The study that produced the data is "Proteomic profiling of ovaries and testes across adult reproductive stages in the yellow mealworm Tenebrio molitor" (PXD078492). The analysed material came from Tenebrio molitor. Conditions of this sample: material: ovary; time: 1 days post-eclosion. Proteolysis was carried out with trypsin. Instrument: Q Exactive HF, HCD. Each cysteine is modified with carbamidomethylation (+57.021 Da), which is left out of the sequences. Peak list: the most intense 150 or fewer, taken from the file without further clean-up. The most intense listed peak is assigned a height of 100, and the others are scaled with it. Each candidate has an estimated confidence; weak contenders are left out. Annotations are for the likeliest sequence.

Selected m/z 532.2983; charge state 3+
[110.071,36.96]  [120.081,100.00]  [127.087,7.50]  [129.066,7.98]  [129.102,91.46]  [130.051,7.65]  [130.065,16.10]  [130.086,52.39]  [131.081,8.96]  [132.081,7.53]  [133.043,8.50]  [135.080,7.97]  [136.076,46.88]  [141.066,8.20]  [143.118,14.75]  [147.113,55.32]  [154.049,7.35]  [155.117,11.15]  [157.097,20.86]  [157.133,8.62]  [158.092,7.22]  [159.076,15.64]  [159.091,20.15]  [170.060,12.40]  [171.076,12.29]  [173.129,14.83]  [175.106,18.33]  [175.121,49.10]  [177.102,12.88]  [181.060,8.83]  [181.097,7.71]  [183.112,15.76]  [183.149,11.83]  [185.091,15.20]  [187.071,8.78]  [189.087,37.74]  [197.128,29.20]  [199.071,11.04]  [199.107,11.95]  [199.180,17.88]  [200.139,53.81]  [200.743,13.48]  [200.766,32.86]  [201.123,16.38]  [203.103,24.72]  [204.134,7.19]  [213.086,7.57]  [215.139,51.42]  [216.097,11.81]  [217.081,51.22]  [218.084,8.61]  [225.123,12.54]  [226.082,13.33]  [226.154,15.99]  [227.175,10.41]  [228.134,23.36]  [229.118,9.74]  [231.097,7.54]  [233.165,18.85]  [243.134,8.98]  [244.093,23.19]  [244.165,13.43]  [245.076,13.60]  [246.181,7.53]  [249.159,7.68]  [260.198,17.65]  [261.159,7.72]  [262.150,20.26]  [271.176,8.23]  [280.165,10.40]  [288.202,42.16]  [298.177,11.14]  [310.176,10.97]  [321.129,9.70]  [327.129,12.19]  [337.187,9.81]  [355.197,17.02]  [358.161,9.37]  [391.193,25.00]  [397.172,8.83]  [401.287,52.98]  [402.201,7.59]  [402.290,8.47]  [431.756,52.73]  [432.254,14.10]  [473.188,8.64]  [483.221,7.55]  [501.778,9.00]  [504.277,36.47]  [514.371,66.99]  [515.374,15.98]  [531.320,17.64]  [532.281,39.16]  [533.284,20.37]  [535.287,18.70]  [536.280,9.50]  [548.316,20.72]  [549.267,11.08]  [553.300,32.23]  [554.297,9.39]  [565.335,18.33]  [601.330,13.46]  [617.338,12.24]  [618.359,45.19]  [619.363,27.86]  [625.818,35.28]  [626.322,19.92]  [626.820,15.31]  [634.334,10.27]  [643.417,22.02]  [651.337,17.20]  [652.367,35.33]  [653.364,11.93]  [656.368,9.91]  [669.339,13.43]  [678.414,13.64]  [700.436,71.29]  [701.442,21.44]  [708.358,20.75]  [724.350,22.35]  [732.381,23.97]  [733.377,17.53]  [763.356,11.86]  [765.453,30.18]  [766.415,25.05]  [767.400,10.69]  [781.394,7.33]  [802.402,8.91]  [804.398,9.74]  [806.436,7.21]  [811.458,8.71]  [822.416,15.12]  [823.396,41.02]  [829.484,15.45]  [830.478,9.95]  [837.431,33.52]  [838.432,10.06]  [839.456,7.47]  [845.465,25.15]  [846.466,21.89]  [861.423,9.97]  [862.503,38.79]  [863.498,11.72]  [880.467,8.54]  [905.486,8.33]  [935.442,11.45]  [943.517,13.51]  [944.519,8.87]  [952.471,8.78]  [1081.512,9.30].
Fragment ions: 158.092 y(1)-NH3, 175.121 y(1), 226.154 b(2), 271.176 y(2)-NH3, 280.165 internal PTV-H2O, 288.202 y(2), 298.177 internal PTV, 337.187 b(3)-H2O, 355.197 b(3), 401.287 y(3), 402.290 y(3)+i, 514.371 y(4), 515.374 y(4)+i, 535.287 b(5)-H2O, 536.280 b(5)-NH3, 553.300 b(5), 643.417 y(5), 652.367 b(6), 653.364 b(6)+i, 700.436 y(6), 701.442 y(6)+i, 766.415 b(7), 811.458 y(7)-H2O, 829.484 y(7), 935.442 b(9)-NH3, 943.517 y(8), 944.519 y(8)+i, 952.471 b(9), 1081.512 b(10)
Possible identities:
- KPEPTVNEGELLIR, 0.99
Theoretical neutral mass: 1593.8726 Da | Bond coverage: 11 of 13 | From protein: Enoyl reductase (ER) domain-containing protein (GEV33_014167, A0A8J6H7D6) | Position in protein: 243-256 | Order not shown by the fragments: K1-P2, P4-T5